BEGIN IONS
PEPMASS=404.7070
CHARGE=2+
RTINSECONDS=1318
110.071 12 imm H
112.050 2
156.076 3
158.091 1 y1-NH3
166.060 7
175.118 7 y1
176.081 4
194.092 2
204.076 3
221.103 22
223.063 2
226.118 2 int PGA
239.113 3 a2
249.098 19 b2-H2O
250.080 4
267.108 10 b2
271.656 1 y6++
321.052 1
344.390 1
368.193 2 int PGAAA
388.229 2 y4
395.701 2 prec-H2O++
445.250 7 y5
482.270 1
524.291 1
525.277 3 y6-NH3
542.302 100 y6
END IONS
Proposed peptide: EHPGAAAR
Conf.: very high, 99%
PTMs: none | Formula: C33H53N13O11 | Calculated mass: 807.3987 Da | Cleavages seen: 4 of 7 | Precursor neutral mass: 807.399 Da | Order not fixed by the main ion series: E1-H2

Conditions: Sample conditions: material: cell-free expression reaction (PURE system); time: 16 h at 37 °C; extract: tryptic digest. The digest was prepared with trypsin. These spectra were measured on Q Exactive.